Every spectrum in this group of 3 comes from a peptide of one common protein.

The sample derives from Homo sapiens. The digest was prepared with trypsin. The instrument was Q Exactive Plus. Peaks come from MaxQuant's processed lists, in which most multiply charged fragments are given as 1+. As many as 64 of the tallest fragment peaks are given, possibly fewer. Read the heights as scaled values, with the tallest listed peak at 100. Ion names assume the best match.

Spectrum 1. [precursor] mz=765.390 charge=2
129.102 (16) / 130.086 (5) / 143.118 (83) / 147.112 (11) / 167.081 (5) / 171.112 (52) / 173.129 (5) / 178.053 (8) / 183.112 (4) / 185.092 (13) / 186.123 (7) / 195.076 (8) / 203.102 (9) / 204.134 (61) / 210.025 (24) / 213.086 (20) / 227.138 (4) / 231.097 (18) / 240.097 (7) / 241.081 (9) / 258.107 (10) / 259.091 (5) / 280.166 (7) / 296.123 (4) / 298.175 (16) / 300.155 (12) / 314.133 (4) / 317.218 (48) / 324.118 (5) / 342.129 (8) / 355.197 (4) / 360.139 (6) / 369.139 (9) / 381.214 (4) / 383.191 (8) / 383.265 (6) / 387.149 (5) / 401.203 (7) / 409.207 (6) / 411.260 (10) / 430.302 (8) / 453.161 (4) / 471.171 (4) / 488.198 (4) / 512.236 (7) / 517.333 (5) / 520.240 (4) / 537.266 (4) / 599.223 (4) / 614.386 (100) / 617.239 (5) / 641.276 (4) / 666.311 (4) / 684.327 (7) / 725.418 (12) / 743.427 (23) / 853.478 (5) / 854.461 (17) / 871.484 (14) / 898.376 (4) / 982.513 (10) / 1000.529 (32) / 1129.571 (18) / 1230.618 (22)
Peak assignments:
  614.386 y6
  143.118 a2
  204.134 y2
  171.112 b2
  317.218 y3
  1000.529 y9
  743.427 y7
  1230.618 y11
  213.086 ET-H2O internal
  1129.571 y10
  231.097 ET internal
  854.461 y8-NH3
  129.102 y1-H2O
  298.175 PSI internal
  871.484 y8
  185.092 PS internal
  300.155 b3
  725.418 y7-H2O
  147.112 y1
  411.260 PSII internal
  982.513 y9-H2O
  258.107 EQ internal
  369.139 EEQ-H2O internal
  241.081 EE-H2O internal
  203.102 ET-CO internal
  383.191 b4-H2O
  430.302 y4
  342.129 ETE-H2O internal
  240.097 EQ-H2O internal
  186.123 y2-H2O
  512.236 b5-H2O
  401.203 b4
  280.166 PSI-H2O internal
  360.139 ETE internal
  387.149 EEQ internal
  167.081 PS-H2O internal
  517.333 y5
  853.478 y8-H2O
  259.091 EE internal
  130.086 y1-NH3
  296.123 EPS-H2O internal
  898.376 b8-H2O
  641.276 b6-H2O
  314.133 EPS internal
  488.198 TEEQ internal
Best match: GLETEEQEPSIIGK
Reliability: 99%

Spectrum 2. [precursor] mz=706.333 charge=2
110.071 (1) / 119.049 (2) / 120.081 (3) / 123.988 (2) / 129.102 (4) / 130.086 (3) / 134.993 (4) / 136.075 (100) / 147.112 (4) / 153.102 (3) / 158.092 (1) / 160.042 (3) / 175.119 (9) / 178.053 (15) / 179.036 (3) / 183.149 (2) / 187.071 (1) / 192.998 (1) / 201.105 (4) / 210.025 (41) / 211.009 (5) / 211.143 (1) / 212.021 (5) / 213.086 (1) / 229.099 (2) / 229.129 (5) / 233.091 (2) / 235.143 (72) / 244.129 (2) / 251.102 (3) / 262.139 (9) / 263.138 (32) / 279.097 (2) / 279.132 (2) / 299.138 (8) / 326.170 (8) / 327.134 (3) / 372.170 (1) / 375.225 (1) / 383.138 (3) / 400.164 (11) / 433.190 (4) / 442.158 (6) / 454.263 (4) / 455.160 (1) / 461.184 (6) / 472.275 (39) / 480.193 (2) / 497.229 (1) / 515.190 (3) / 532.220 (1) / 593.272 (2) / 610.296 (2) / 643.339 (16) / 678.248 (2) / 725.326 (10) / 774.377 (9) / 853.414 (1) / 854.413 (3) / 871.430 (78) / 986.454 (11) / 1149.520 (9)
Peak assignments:
  136.075 immonium Y
  871.430 y8
  235.143 a2
  472.275 y4
  263.138 b2
  643.339 y6
  400.164 PMGN internal
  986.454 y9
  262.139 y2
  774.377 y7
  1149.520 y10
  299.138 YY-CO internal
  326.170 PLD internal
  442.158 YYD internal
  147.112 y1
  129.102 y1-H2O
  454.263 y4-H2O
  201.105 PM-CO internal
  854.413 y8-NH3
  327.134 YY internal
  130.086 y1-NH3
  251.102 YD-CO internal
  229.099 PM internal
  610.296 PMGNPL internal
  279.097 YD internal
  183.149 PL-CO internal
  244.129 y2-H2O
  853.414 y8-H2O
  375.225 y3
  213.086 DP internal
  211.143 PL internal
Best match: VYYDPMGNPLDK
Reliability: 99%

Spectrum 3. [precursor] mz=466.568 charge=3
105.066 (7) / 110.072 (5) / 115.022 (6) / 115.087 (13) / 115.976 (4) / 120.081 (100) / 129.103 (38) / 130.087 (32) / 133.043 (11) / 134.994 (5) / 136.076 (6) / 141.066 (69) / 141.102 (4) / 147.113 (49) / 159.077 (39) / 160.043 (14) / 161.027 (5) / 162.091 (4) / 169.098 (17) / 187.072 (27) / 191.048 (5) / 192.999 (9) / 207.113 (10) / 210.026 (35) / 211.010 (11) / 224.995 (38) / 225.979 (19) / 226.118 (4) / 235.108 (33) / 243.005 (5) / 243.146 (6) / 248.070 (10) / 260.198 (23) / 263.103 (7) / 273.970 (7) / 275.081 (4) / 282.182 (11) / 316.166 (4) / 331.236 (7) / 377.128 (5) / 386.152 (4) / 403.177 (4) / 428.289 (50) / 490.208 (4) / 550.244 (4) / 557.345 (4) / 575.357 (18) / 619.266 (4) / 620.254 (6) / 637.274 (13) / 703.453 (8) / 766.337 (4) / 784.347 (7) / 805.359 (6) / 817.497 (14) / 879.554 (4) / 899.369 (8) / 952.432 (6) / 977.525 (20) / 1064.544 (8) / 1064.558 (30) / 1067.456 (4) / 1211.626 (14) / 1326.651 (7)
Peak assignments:
  120.081 immonium F
  428.289 y4
  147.113 y1
  159.077 a2
  129.103 y1-H2O
  235.108 FS internal
  130.087 y1-NH3
  1064.558 y9
  187.072 b2
  260.198 y2
  977.525 y8
  575.357 y5
  169.098 PA internal
  817.497 y7
  1211.626 y10
  133.043 immonium C(cam)
  282.182 PAI internal
  248.070 SC[+57.0215] internal
  207.113 FS-CO internal
  703.453 y6
  331.236 y3
  1326.651 y11
  263.103 DF internal
  243.146 NK internal
  403.177 C[+57.0215]NK internal
  275.081 C[+57.0215]N internal
  550.244 C[+57.0215]NKF internal
  1067.456 b9
  141.102 PA-CO internal
  490.208 SC[+57.0215]NK internal
  316.166 FPA internal
Best match: ADFSC[+57.0215]NKFPAIK
Reliability: 99%

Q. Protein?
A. Protein-glutamine gamma-glutamyltransferase E (TGM3, Q08188).

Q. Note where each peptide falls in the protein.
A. VYYDPMGNPLDK (311-322), GLETEEQEPSIIGK (473-486), ADFSCNKFPAIK (673-684).

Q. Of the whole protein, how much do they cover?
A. 38 of 693 residues; coverage 5%.